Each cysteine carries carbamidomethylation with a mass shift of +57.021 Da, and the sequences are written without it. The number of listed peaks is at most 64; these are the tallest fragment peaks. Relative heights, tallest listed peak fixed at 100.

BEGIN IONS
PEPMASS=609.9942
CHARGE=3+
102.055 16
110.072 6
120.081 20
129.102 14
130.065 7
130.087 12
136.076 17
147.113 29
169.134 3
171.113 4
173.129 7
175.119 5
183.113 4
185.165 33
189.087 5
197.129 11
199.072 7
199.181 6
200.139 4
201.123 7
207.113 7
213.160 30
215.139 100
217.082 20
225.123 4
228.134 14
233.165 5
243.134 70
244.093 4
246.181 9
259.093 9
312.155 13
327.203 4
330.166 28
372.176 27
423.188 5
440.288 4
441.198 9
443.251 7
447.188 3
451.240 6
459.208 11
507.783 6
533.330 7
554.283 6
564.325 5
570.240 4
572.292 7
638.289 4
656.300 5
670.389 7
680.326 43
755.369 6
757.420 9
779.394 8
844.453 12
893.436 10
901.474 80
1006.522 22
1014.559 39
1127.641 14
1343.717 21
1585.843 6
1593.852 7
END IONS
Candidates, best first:
1. LEEISELLGSSHSSIVK (firm, 99%)
Molecular formula: C79H134N20O29
Theoretical neutral mass: 1826.9626 Da
Precursor mass error: -1.0 ppm
Matched intensity: 75%
Bonds covered: 13 of 16
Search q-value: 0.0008
Residues whose order the peaks leave open: L1-E2, S13-I15
Fragment annotation: 102.055 is imm E, 110.072 is imm H, 129.102 is y_1-H2O, 130.087 is y_1-NH3, 147.113 is y_1, 171.113 is int. LG, 173.129 is int. IS-CO, 183.113 is int. IS-H2O, 185.165 is int. IV-CO, 189.087 is int. SE-CO, 199.072 is int. SE-H2O, 201.123 is int. IS, 213.160 is int. IV, 215.139 is a_2, 217.082 is int. SE, 225.123 is b_2-H2O, 243.134 is b_2, 246.181 is y_2, 259.093 is int. EE, 312.155 is int. EIS-H2O, 330.166 is int. EIS, 372.176 is b_3, 443.251 is int. ISEL, 451.240 is y_9^2+, 459.208 is int. EEIS, 507.783 is y_10^2+, 533.330 is y_5, 554.283 is b_5-H2O, 564.325 is y_11^2+, 572.292 is b_5, 670.389 is y_6, 757.420 is y_7, 844.453 is y_8, 901.474 is y_9, 1014.559 is y_10, 1127.641 is y_11, 1343.717 is y_13, 1585.843 is y_15

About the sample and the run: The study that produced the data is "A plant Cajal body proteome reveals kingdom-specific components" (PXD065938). Species: Nicotiana benthamiana. Sample details: material: leaf; extract: streptavidin-enriched biotinylated proteins; treatment: biotin labelling; method: Q Exactive HF, top7; pooled peak list. Digestion: trypsin. These are deconvoluted peaks, so an ion of higher charge, the precursor included, can appear at its 1+ m/z.